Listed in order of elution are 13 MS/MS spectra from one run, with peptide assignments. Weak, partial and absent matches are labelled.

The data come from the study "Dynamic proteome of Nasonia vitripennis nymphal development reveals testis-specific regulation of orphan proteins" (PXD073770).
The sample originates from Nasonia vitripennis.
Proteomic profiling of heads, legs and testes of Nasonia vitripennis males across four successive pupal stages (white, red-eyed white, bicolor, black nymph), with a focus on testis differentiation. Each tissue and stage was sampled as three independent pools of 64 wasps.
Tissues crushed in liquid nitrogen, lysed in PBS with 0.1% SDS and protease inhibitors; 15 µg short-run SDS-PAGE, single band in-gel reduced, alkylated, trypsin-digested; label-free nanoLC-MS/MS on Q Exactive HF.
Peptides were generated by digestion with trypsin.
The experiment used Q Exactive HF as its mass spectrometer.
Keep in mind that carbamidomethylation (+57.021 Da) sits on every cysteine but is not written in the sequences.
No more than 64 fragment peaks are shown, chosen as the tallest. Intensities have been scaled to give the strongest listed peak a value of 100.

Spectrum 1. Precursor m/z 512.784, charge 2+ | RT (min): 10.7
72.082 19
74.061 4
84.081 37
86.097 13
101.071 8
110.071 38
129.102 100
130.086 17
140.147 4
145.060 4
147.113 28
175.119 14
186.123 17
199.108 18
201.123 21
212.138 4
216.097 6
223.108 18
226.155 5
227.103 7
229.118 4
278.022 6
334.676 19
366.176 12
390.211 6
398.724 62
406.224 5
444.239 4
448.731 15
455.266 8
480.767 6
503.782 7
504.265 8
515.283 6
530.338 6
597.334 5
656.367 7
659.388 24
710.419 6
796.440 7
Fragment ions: 147.113 is y1; 530.338 is y4; 659.388 is y5; 796.440 is y6; 398.724 is y6^2+; 455.266 is y7^2+; 229.118 is b2; 366.176 is b3; 129.102 is y1-H2O; 130.086 is y1-NH3; 390.211 is y6-NH3^2+; 201.123 is a2; 504.265 is parent-NH3^2+; 84.081 is imm K-NH3; 86.097 is imm L/I; 110.071 is imm H
Candidates:
1. DIHENIRK (prob. 75%)

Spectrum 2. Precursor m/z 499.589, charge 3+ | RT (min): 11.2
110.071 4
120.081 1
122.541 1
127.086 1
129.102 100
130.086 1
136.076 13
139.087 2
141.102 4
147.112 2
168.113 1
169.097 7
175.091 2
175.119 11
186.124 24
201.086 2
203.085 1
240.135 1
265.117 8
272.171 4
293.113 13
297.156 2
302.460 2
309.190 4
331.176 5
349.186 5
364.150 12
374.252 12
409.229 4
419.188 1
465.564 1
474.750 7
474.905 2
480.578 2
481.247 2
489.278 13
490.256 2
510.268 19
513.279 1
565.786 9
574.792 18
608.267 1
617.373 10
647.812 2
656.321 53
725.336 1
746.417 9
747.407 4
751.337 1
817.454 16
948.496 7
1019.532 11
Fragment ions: -
Candidates: not identified

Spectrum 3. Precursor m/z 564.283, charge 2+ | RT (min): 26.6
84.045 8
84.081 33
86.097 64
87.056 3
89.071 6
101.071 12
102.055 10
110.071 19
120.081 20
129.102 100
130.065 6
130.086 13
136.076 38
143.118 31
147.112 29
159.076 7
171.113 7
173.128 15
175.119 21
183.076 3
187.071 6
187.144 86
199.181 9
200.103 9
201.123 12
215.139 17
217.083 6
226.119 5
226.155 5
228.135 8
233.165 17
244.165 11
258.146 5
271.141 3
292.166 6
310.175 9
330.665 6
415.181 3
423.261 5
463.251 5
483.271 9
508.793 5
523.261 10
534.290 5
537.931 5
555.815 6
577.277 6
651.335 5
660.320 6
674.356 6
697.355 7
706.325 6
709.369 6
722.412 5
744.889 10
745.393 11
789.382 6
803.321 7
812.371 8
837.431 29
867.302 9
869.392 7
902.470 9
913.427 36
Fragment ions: 147.112 is y1; 292.166 is b2; 534.290 is b4; 697.355 is b5; 129.102 is y1-H2O; 130.086 is y1-NH3; 84.045 is imm E-H2O; 84.081 is imm K-NH3; 86.097 is imm L/I; 102.055 is imm E; 110.071 is imm H; 136.076 is imm Y
Candidates:
1. KYLEYHM(+15.99)K (prob. 45%)

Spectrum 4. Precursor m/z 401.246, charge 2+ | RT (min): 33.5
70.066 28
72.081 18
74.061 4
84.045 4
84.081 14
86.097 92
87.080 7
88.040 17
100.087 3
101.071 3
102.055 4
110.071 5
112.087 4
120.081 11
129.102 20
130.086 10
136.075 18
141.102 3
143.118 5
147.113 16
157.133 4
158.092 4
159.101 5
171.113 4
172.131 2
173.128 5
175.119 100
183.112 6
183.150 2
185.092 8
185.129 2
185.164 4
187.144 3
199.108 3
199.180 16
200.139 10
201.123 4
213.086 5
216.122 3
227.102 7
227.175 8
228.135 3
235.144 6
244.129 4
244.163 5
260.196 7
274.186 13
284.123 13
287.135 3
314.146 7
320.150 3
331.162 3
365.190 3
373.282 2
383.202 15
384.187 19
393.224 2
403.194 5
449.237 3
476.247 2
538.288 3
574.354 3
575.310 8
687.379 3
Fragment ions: 175.119 is y1; 274.186 is y2; 476.247 is y4; 575.310 is y5; 227.175 is b2; 158.092 is y1-NH3; 199.180 is a2; 72.081 is imm V; 86.097 is imm L/I; 88.040 is imm D; 112.087 is imm R-NH3
Candidates:
1. ILVSDVR (prob. 35%)

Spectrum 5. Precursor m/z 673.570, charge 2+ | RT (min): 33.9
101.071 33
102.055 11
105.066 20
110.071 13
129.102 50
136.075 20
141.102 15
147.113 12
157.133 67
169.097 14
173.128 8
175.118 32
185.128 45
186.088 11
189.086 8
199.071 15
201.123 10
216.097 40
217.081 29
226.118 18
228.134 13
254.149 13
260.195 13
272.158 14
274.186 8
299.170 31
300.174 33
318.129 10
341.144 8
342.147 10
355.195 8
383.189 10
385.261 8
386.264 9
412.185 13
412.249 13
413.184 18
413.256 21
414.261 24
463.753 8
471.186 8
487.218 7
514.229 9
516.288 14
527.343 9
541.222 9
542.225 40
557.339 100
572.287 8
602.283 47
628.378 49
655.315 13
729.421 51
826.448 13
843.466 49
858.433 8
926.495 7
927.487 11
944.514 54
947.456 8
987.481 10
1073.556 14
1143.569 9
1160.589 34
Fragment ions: -
Candidates: unassigned
Part of the spectrum fits: ALSETNTAPSVVR, charge 2, m/z 672.86; its peaks: 175.118 is y1; 185.128 is b2; 272.158 is b3; 274.186 is y2; 557.339 is y5; 628.378 is y6; 729.421 is y7; 843.466 is y8; 944.514 is y9; 1073.556 is y10; 1160.589 is y11

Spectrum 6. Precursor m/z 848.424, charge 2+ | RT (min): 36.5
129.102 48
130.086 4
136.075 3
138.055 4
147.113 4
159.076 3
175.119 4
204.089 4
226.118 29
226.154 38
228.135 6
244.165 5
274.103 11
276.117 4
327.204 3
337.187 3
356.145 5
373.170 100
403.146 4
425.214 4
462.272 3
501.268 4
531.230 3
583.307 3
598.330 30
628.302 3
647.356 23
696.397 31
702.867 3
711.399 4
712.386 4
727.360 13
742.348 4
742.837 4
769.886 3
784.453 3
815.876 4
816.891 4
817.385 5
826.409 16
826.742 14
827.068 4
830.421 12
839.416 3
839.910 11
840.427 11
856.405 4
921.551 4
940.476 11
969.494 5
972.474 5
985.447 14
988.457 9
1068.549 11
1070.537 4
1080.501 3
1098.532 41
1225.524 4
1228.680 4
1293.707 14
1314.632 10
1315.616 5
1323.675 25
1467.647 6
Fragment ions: -
Candidates: no peptide assigned

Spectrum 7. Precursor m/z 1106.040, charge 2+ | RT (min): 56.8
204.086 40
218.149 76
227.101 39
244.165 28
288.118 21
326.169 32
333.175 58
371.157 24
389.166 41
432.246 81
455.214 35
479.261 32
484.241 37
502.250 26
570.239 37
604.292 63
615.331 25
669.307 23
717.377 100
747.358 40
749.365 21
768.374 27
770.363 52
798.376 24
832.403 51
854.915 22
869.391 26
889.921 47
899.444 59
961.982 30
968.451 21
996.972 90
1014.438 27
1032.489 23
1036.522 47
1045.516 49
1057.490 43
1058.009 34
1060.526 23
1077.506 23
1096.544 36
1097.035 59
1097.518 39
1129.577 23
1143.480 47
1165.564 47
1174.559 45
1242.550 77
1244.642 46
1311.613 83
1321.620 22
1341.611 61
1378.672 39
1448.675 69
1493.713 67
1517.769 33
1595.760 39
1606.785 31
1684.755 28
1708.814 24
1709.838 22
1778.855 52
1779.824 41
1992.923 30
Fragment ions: 218.149 is y2; 333.175 is y3; 432.246 is y4; 604.292 is y6; 717.377 is y7; 832.403 is y8; 1045.516 is y11; 1174.559 is y12; 1311.613 is y13; 1448.675 is y14; 1595.760 is y15; 798.376 is y15^2+; 1708.814 is y16; 854.915 is y16^2+; 961.982 is y18^2+; 288.118 is b3; 389.166 is b4; 502.250 is b5; 615.331 is b6; 1036.522 is b9; 1165.564 is b10; 1378.672 is b13; 1493.713 is b14; 747.358 is b14^2+; 1606.785 is b15; 1778.855 is b17; 889.921 is b17^2+; 1992.923 is b19; 996.972 is b19^2+; 1032.489 is b20^2+; 371.157 is b4-H2O; 484.241 is b5-H2O; 1096.544 is parent-H2O^2+; 1097.035 is parent-NH3^2+
Candidates:
1. TADTILFHHEGGVDIGDVDAK as its M+1 isotope (prob. 90%)

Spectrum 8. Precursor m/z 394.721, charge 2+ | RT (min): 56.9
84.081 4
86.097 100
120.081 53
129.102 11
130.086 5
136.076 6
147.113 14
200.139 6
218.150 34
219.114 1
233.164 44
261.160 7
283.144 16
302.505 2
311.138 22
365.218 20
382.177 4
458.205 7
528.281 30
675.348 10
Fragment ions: -
Candidates: unassigned

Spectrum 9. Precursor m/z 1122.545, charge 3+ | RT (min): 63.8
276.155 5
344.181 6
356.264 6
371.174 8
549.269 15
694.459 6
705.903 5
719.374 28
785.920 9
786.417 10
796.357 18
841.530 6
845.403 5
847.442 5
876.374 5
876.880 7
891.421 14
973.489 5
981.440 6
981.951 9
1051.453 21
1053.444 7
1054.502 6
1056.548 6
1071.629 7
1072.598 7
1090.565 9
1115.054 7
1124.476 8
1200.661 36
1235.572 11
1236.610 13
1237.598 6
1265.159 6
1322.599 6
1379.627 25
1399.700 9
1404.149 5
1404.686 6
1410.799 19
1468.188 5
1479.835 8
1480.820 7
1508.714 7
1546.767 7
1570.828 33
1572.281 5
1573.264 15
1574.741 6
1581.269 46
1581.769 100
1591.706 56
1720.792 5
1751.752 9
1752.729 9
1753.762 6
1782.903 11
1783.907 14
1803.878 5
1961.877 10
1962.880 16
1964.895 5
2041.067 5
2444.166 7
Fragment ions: -
Candidates: none found

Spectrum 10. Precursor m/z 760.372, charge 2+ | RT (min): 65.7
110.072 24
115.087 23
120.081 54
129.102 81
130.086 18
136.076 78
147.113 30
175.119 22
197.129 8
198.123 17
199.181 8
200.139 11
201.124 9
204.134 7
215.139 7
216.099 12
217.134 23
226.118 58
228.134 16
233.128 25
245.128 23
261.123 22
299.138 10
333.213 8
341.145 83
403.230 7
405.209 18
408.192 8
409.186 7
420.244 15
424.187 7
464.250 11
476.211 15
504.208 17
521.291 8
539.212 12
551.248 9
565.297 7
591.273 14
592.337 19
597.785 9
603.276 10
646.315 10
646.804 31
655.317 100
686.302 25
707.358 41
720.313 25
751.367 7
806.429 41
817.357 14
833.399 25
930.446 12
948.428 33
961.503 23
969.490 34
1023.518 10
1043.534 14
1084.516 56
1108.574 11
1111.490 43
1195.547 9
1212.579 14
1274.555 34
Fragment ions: -
Candidates: unidentified
Part of the spectrum fits: FPYYDIEADTER, charge 2, m/z 759.84; its peaks: 175.119 is y1; 245.128 is b2; 405.209 is y3; 408.192 is b3; 591.273 is y5; 720.313 is y6; 833.399 is y7; 948.428 is y8; 1111.490 is y9; 1274.555 is y10

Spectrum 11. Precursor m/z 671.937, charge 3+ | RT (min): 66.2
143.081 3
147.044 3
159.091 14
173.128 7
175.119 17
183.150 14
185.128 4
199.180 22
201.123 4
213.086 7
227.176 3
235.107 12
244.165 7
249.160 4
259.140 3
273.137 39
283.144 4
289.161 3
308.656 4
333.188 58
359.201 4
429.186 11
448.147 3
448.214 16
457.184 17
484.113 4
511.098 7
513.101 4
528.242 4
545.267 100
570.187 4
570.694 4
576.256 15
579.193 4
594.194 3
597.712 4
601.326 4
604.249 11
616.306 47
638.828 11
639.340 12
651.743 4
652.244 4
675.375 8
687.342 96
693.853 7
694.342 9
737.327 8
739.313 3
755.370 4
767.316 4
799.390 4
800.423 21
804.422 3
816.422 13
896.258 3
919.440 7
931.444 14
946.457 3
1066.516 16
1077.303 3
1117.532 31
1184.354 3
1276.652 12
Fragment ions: -
Candidates: unidentified

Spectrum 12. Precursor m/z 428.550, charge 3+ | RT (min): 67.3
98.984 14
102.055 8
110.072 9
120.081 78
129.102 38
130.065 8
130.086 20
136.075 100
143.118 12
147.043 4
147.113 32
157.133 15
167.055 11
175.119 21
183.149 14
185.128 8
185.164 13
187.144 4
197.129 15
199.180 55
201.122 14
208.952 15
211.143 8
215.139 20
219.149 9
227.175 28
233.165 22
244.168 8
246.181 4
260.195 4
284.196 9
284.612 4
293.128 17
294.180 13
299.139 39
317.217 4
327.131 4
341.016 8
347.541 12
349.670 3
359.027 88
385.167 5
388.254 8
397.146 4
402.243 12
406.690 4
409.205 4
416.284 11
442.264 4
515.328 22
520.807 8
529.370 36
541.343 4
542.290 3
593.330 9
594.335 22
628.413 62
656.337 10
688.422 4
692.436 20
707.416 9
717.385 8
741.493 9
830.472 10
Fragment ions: -
Candidates: no reliable match

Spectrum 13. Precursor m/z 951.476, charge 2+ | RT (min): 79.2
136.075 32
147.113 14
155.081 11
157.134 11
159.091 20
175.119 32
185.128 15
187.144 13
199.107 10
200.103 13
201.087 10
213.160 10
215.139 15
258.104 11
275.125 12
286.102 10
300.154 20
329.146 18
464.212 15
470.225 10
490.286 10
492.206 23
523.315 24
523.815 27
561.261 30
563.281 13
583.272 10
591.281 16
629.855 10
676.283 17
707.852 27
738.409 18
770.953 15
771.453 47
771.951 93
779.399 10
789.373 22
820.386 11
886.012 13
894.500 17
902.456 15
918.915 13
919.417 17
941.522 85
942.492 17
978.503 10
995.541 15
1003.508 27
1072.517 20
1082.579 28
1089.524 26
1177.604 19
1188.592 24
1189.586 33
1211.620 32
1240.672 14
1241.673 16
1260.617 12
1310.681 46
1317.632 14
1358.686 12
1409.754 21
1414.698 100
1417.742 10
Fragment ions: 147.113 is y1; 490.286 is y4; 738.409 is y6; 894.500 is y8; 995.541 is y9; 1082.579 is y10; 1211.620 is y11; 1310.681 is y12; 1409.754 is y13; 200.103 is b3; 329.146 is b4; 492.206 is b5; 591.281 is b6; 978.503 is y9-NH3; 464.212 is a5; 563.281 is a6; 136.075 is imm Y
Candidates:
1. AGAEYVVESTGVFTTIEK as its M+1 isotope (prob. 90%)